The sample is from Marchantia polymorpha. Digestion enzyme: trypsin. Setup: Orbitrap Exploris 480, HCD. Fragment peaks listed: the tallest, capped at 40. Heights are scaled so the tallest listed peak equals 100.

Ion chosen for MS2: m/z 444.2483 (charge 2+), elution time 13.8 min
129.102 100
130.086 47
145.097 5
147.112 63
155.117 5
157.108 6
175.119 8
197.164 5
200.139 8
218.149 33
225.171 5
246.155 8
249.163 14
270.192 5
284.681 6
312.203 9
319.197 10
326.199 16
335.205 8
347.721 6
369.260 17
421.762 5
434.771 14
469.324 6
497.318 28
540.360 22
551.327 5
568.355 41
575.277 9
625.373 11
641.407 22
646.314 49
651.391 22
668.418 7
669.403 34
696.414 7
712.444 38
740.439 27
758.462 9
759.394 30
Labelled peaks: y1-H2O = 157.11, y1 = 175.12, y2 = 246.16, y5 = 575.28, y6 = 646.31, y7 = 759.39
Call: KLAAEEAR [0.90]
Mods: none
Bonds covered: 5 of 7
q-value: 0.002
Protein match: NAD(P)-binding domain-containing protein (AXG93_960s1210, A0A176VIE5)
Residues: 490-497
Protein's organism: Marchantia polymorpha
Measured neutral mass: 886.482 Da
Residues the ladder does not order: A4-E6
Likely also present: RIVQATAK (2+, m/z 443.77): y1 = 147.11, y2 = 218.15, b2 = 270.19, y3 = 319.20, b3 = 369.26, b4 = 497.32, b5 = 568.36, b6 = 669.40, b7 = 740.44